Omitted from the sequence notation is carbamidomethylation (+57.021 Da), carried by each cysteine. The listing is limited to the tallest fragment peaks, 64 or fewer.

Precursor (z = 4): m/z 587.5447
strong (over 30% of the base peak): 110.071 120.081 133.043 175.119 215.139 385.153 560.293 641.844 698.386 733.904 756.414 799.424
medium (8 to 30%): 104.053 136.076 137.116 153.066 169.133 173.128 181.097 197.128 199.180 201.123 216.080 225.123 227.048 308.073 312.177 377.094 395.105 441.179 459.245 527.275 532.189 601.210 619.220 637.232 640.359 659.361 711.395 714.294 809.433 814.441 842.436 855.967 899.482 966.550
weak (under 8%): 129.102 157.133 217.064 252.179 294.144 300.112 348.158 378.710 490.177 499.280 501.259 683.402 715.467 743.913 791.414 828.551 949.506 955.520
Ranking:
1. ELCM[Oxidation]SLMAICRPLPVTFHR - firm
PTMs: oxidation on M4 | Mass error: +1.2 ppm | Share of listed intensity explained: 78% | Cleavages seen: 13 of 18 | Source protein: Copper homeostasis protein cutC homolog (CUTC, Q9NTM9) | Neutral mass: 2346.150 Da
Annotated peaks: [(175.119, "y1"), (312.177, "y2"), (459.245, "y3"), (560.293, "y4"), (659.361, "y5"), (756.414, "y6"), (378.710, "y6^2"), (966.550, "y8"), (641.844, "y10^2"), (698.386, "y11^2"), (733.904, "y12^2"), (799.424, "y13^2"), (855.967, "y14^2"), (899.482, "y15^2"), (637.232, "b5"), (225.123, "b2-18"), (385.153, "b3-18"), (532.189, "b4-18"), (619.220, "b5-18"), (215.139, "a2"), (169.133, "int(PV-28)"), (173.128, "int(SL-28)"), (197.128, "int(PV)"), (201.123, "int(SL)"), (308.073, "int(CM[Oxidation])"), (348.158, "int(M[Oxidation]SL)"), (377.094, "int(CM[Oxidation]S-18)"), (395.105, "int(CM[Oxidation]S)"), (501.259, "int(AICR)"), (527.275, "int(ICRP)"), (104.053, "imm(M)"), (110.071, "imm(H)"), (120.081, "imm(F)"), (133.043, "imm(C(cam))")]

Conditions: Sample from Homo sapiens. Proteins were digested with trypsin. Fragmentation | HCD.